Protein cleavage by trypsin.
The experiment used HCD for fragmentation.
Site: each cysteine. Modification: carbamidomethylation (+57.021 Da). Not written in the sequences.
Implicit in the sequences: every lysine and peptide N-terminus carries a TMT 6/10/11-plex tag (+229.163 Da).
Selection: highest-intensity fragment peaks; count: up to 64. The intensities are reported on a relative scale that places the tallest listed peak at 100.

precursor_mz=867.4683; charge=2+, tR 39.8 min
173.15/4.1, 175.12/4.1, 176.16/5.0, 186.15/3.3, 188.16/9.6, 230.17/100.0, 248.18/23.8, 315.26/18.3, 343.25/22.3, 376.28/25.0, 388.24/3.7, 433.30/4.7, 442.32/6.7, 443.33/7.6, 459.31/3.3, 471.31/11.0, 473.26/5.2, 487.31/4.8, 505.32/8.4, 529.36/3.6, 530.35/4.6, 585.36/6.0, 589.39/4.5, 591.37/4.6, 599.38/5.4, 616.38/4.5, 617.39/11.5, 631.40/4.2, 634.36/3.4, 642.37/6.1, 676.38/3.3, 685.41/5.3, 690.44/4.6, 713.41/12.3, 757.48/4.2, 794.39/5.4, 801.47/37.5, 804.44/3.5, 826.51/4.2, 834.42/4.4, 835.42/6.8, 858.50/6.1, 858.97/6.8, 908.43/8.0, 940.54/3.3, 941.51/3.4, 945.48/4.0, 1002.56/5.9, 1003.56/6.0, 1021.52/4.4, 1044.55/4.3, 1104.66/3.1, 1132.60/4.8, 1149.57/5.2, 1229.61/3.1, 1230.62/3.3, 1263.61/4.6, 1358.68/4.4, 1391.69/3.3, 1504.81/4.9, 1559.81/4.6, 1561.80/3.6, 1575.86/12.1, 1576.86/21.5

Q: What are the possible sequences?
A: IQNGALNCEEK - 0.99

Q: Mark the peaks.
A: intact tag = 230.17, a1 = 315.26, b1 = 343.25, y1 = 376.28, a2 = 443.33, b2 = 471.31, y2-H2O = 487.31, y2 = 505.32, b3 = 585.36, y3 = 634.36, b4 = 642.37, a5 = 685.41, b5 = 713.41, y4 = 794.39, b6 = 826.51, prec-NH3++ = 858.97, y5 = 908.43, b7 = 940.54, y6 = 1021.52, y8 = 1149.57, b9 = 1229.61, b9 iso1 = 1230.62, y9 = 1263.61, b10 = 1358.68, y10 = 1391.69
Probable second peptide in the scan: TGVNENTVVSAGK [z=2] - b2 = 388.24, y2 = 433.30, y4 = 591.37, y5 = 690.44, b7 = 945.48, b8 = 1044.55